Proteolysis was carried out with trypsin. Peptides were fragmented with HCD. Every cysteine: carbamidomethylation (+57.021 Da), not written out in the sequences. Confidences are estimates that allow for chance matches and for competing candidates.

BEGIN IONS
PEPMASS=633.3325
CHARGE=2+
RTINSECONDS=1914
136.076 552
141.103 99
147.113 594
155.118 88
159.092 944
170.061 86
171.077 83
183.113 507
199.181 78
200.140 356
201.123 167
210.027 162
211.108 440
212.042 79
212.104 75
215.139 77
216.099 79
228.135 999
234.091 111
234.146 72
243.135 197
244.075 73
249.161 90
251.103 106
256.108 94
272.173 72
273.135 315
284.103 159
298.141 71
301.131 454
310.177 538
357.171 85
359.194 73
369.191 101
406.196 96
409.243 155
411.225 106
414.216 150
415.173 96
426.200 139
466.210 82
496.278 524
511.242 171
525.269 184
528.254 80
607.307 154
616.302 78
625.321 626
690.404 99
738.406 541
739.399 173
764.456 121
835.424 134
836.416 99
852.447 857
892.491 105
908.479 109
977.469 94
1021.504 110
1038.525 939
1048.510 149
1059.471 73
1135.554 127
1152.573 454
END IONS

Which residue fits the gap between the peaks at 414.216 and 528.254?
The gap comes to 114.038. The residue that fits is asparagine (N), residue mass 114.043.

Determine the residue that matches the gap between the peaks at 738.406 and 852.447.
The two peaks differ by 114.041; this matches asparagine (N), residue mass 114.043.

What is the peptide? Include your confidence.
1) INWNIESVYK | 0.99

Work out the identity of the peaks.
228.135 (b2), 159.092 (imm W), 1038.525 (y8), 852.447 (y7), 625.321 (y5), 147.113 (y1), 136.076 (imm Y), 738.406 (y6), 310.177 (y2), 496.278 (y4), 301.131 (int NW), 1152.573 (y9), 211.108 (b2-NH3), 200.140 (a2), 273.135 (int NW-CO), 243.135 (int IE), 409.243 (y3), 607.307 (y5-H2O), 414.216 (b3), 835.424 (y7-NH3), 1135.554 (y9-NH3), 1021.504 (y8-NH3), 415.173 (int NWN), 528.254 (b4), 215.139 (int IE-CO)

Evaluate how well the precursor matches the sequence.
Theoretical m/z = 633.3299, thus error = +4.2 ppm.